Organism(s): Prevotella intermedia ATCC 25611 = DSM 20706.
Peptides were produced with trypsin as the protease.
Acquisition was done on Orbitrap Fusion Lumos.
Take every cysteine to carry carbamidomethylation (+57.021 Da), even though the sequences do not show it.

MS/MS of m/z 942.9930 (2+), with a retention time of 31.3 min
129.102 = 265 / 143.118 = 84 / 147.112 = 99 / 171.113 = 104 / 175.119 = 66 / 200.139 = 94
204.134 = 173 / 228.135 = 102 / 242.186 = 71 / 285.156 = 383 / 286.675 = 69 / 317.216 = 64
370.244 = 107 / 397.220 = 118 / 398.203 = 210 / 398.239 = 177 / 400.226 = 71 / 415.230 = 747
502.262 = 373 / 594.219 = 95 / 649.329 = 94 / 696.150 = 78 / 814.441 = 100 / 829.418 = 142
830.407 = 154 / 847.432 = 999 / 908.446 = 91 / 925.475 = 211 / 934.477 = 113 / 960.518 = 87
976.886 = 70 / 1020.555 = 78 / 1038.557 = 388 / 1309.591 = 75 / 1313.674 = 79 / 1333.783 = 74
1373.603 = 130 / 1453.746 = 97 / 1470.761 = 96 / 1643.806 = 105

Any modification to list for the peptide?
No modifications to list.

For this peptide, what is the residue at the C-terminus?
K, lysine.

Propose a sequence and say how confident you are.
KLSEGGPQQIPTFSPNGK - very strong

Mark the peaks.
147.112 [y1], 204.134 [y2], 415.230 [y4], 502.262 [y5], 649.329 [y6], 847.432 [y8], 960.518 [y9], 1313.674 [y12], 1643.806 [y16], 242.186 [b2], 925.475 [b9], 1038.557 [b10], 1470.761 [b14], 129.102 [y1-H2O], 397.220 [y4-H2O], 398.203 [y4-NH3], 829.418 [y8-H2O], 830.407 [y8-NH3], 908.446 [b9-NH3], 1020.555 [b10-H2O], 934.477 [parent-NH3++]